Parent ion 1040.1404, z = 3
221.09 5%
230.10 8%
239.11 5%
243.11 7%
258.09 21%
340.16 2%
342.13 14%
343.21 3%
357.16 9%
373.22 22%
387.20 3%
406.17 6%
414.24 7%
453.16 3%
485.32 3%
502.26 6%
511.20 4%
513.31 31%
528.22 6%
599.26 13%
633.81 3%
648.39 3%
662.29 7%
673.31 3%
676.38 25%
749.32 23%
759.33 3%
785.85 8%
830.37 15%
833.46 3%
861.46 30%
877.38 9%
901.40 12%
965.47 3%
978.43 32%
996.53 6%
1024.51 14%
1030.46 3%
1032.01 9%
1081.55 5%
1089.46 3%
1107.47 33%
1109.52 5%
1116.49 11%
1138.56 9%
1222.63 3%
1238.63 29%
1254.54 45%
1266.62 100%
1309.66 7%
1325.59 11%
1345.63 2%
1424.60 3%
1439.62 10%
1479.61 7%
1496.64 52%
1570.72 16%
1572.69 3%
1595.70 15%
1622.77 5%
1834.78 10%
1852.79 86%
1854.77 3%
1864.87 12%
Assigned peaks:
373.22: y3 +PTR
502.26: y4 +E
662.29: y5 +C(cam)
749.32: y6 +S
877.38: y7 +Q
978.43: y8 +T
1107.47: y9 +E
1254.54: y10 +F
1325.59: y11 +A
1439.62: y12 +N
1496.64: y13 +G
1595.70: y14 +V
1852.79: y16 +PC(cam)
343.21: b3 +RSV
414.24: b4 +A
513.31: b5 +V
676.38: b6 +Y
861.46: b8 +GQ
1024.51: b9 +Y
1081.55: b10 +G
1138.56: b11 +G
1266.62: b12 +Q
633.81: b12²⁺
1622.77: b15 +PC(cam)V
1864.87: b18 +GNA
1089.46: y9-H2O
1479.61: y13-NH3
1834.78: y16-H2O
485.32: a5
833.46: a8
996.53: a9
1238.63: a12
221.09: internal-YG
230.10: internal-PC(cam)-CO
243.11: internal-GGQ
258.09: internal-PC(cam)
340.16: internal-GGQP
357.16: internal-PC(cam)V
406.17: internal-GQYG
528.22: internal-PC(cam)VGN
599.26: internal-PC(cam)VGNA
Proposed sequence: RSVAVYGQYGGQPC(cam)VGNAFETQSC(cam)EPTR
Estimated confidence: 0.99
Lower-ranked matches: none
Molecular formula: C131H200N40O45S2; Calculated mass: 3117.4033 Da; Precursor error: -1.2 ppm; Share of listed intensity explained: 84%; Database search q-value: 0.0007; Organism: Homo sapiens

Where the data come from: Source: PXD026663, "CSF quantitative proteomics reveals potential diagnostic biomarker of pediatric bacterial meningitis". The sample under study is from Homo sapiens. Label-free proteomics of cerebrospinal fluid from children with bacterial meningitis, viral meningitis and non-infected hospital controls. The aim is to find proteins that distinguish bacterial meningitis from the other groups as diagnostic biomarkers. Recorded for this sample: material: cerebrospinal fluid. The proteins underwent trypsin digestion. Spectra from Q Exactive. The peak lists were processed by MaxQuant, which moves fragments of known charge to their 1+ m/z.